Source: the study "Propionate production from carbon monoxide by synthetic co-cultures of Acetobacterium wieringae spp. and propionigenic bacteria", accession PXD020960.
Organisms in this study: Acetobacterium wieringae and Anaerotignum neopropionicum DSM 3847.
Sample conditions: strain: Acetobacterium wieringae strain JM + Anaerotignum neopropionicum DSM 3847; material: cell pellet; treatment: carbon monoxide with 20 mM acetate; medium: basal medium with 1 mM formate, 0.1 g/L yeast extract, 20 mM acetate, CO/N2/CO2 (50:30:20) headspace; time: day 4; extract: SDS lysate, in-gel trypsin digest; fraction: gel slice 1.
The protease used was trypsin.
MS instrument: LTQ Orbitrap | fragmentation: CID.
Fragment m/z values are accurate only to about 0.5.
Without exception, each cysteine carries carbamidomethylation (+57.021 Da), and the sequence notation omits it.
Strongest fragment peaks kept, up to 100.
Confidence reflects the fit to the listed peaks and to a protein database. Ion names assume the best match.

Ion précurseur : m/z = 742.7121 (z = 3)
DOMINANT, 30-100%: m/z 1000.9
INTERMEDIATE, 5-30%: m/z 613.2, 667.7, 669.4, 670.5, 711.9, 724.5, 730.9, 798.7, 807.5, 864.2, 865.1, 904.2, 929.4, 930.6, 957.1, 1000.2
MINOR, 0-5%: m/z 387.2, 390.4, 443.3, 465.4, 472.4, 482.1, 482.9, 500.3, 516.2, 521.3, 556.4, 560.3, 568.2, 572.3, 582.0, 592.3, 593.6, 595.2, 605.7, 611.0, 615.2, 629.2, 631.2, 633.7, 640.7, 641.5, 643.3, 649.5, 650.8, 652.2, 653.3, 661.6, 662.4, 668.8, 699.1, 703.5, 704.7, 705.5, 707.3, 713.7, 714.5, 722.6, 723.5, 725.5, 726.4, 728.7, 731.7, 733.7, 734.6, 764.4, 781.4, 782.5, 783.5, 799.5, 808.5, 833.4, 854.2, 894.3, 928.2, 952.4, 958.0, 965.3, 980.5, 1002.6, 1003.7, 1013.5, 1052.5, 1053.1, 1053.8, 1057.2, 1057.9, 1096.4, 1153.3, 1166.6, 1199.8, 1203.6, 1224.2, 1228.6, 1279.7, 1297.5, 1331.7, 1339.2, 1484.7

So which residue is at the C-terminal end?
R (arginine).

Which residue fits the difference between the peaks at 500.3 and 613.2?
Gap 112.9: leucine or isoleucine (L/I), residue mass 113.1.

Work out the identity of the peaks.
669.4 [y5], 782.5 [y6 +I], 929.4 [y7 +F], 807.5 [y14 2+], 864.2 [y15 2+ +I], 957.1 [y17 2+ +GE], 1000.9 [y18 2+ +S], 667.7 [y18 3+], 500.3 [b5], 613.2 [b6 +I], 649.5 [b13 2+], 764.4 [y6-H2O], 724.5 [b7-H2O], 670.5 [y5 isotope], 725.5 [b7-H2O isotope], 783.5 [y6 isotope], 930.6 [y7 isotope]

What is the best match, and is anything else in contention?
ILSGEIEPSTGNVFIPEHMR
Reliability: firm, 99%

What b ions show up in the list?
b5, b6 and b13.

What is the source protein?
ATP-binding cassette domain-containing protein (ybiT_1, A0A1F2PLZ7, Acetobacterium wieringae), residues 46 to 65 (not unique: other genes encoding it, 1).

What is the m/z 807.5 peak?
Ion y14 2+ is the peak at m/z 807.5: the last 14 residues (EPSTGNVFIPEHMR), charge 2+.

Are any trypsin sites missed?
It has none.